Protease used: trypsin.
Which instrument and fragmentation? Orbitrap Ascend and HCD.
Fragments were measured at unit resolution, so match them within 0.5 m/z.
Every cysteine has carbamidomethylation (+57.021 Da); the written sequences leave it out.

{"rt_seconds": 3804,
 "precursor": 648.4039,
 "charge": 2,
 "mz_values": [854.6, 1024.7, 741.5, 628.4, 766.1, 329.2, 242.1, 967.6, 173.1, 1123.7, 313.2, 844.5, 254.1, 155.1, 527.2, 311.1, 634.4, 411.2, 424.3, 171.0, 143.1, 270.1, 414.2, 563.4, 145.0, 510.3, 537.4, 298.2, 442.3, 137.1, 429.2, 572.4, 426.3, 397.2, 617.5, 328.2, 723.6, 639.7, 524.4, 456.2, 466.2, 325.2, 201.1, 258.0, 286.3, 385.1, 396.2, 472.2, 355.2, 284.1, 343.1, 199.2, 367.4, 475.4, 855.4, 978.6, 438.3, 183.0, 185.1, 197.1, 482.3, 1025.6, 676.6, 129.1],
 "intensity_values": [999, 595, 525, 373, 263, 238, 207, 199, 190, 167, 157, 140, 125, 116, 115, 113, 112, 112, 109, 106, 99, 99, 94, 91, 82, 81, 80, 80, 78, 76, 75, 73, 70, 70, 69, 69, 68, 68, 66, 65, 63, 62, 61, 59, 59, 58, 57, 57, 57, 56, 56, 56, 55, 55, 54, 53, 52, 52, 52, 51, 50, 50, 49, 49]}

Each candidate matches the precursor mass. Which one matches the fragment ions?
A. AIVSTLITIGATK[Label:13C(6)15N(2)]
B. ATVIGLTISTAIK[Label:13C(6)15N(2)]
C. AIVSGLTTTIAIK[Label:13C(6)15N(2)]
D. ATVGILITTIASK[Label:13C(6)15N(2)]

Answer: D
Matches (b and y ions) = 4 for A, 10 for B, 5 for C and 14 for D.

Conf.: very strong
Annotated peaks:
| m/z | ion |
|---|---|
| 854.6 | y(8) |
| 1024.7 | y(10) |
| 741.5 | y(7) |
| 628.4 | y(6) |
| 329.2 | b(4) |
| 242.1 | y(2) |
| 967.6 | y(9) |
| 173.1 | b(2) |
| 1123.7 | y(11) |
| 313.2 | y(3) |
| 254.1 | b(3)-H2O |
| 155.1 | b(2)-H2O or y(1) |
| 527.2 | y(5) |
| 311.1 | b(4)-H2O |
| 424.3 | b(5)-H2O |
| 414.2 | a(5) |
| 145.0 | a(2) |
| 510.3 | y(5)-NH3 |
| 537.4 | b(6)-H2O |
| 442.3 | b(5) |
| 137.1 | y(1)-H2O |
| 426.3 | y(4) |
| 723.6 | y(7)-H2O |
| 855.4 | y(8) isotope |
| 1025.6 | y(10) isotope |